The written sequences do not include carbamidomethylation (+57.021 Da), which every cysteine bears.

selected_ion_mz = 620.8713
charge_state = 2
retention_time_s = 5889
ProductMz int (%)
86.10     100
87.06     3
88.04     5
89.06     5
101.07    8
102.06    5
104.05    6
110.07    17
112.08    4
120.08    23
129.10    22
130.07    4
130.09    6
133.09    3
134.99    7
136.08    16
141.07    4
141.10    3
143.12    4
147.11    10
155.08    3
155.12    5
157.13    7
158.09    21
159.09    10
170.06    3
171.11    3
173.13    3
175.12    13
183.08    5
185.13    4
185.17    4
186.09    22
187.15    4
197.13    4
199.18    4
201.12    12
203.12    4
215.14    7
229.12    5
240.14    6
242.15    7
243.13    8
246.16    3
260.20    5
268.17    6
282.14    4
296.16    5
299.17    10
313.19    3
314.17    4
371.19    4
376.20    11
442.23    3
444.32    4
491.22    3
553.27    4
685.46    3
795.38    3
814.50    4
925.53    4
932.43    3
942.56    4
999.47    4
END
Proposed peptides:
* NAIQELQAILK (confidence 0.99)
Mods: none | Calculated mass: 1239.7187 Da | Cleavages seen: 7 of 10 | Precursor neutral mass: 1239.728 Da | Order taken from the database: N1-A2, L6-Q7, A8-I9
Fragment annotation: 86.10 is imm. L/I, 87.06 is a1, 101.07 is imm. Q, 102.06 is imm. E, 129.10 is y1-H2O, 130.09 is y1-NH3, 147.11 is y1, 158.09 is a2, 186.09 is b2, 260.20 is y2, 282.14 is b3-NH3, 299.17 is b3, 313.19 is internal AIQ, 371.19 is internal IQE, 442.23 is internal AIQE, 444.32 is y4, 685.46 is y6, 814.50 is y7, 925.53 is y8-NH3, 942.56 is y8

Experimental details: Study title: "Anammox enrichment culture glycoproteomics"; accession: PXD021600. Species in the dataset: Candidatus Kuenenia stuttgartensis and Candidatus Brocadia sapporoensis. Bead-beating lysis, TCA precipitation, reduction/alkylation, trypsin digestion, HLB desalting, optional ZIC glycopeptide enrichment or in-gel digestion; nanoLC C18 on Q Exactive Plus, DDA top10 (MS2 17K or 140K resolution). Digested with trypsin. Which fragmentation method? HCD.